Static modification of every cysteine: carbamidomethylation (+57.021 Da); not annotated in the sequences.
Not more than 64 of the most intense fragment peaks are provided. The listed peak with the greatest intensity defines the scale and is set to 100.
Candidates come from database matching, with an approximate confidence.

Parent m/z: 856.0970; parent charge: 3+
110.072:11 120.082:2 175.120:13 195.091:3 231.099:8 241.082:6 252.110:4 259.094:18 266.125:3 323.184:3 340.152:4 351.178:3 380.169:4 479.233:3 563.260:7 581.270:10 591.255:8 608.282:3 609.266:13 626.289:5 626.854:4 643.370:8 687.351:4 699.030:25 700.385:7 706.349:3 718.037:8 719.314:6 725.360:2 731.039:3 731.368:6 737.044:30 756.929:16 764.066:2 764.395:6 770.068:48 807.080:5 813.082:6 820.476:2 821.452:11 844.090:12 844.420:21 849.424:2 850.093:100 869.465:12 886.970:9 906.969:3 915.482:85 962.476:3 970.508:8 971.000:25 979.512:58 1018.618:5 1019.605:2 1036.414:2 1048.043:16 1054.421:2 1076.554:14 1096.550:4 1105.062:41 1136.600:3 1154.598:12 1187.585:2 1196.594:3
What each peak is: immonium H (110.072); immonium F (120.082); y1 (175.120); a2 (231.099); b2-18 (241.082); internal GGH (252.110); b2 (259.094); internal HQ (266.125); b3-18 (340.152); internal VGGH (351.178); internal GGHQ (380.169); a6 (581.270); b6-18 (591.255); b6 (609.266); y10^2+ (626.854); y5 (643.370); y11^2+ (700.385); b7-18 (719.314); y19^3+ (737.044); y12^2+ (756.929); y20^3+ (770.068); y21^3+ (813.082); y13^2+ (821.452); precursor-18^3+ (850.093); y7 (869.465); y14^2+ (886.970); y15-17^2+ (906.969); y15^2+ (915.482); y16-18^2+ (970.508); y16-17^2+ (971.000); y16^2+ (979.512); b10-18 (1036.414); y17^2+ (1048.043); y18^2+ (1076.554); y19-17^2+ (1096.550); y19^2+ (1105.062); y9-17 (1136.600); y20^2+ (1154.598); b21-18^2+ (1187.585); b21^2+ (1196.594)
Shortlist:
1) EEVGGHQGMELFVQRPEFHALR (0.99)
Chemical formula: C113H172N34O33S; Intensity explained: 82%; Observed mass: 2565.269 Da; Residues the ladder does not order: V13-R15, P16-E17, F18-L21

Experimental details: Biological source: Homo sapiens. Fragmentation = HCD.